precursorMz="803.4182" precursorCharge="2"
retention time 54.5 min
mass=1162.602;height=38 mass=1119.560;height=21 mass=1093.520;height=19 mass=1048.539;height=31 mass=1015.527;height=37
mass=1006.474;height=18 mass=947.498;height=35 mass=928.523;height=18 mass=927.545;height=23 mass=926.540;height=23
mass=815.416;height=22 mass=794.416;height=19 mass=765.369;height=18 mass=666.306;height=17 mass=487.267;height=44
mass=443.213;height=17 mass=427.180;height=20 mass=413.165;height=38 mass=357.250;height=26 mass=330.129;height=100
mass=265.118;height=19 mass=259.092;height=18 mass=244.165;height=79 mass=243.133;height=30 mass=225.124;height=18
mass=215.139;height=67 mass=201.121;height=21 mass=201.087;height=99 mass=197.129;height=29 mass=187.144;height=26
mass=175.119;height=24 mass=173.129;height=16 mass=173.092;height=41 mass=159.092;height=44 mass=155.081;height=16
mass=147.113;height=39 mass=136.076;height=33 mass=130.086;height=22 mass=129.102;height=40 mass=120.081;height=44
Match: AEEIFSLDEDVLPK at M+1 [90%]
Elemental formula: C72H113N15O26 | Explained intensity: 59% | Precursor neutral mass: 1604.822 Da (M+1 peak) | Stretches of unproven order: A1-E2, S6-L7, D8-V11
Peak labels: {"330.13": "b3", "201.09": "b2", "244.17": "y2", "215.14": "internal EI-CO", "120.08": "imm. F", "173.09": "a2", "129.10": "y1-H2O", "147.11": "y1", "1162.60": "y10", "1015.53": "y9", "243.13": "internal EI", "357.25": "y3", "130.09": "y1-NH3", "815.42": "y7", "201.12": "internal SL", "225.12": "internal EI-H2O", "259.09": "internal EE", "443.21": "b4", "173.13": "internal SL-CO"}

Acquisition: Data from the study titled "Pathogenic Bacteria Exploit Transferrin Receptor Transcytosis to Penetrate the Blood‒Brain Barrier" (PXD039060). Taxon: Homo sapiens. The sample: strain: HBMEC (human brain microvascular endothelial cells). The peptides come from proteins digested with trypsin. MS/MS on Q Exactive HF, fragmentation by HCD.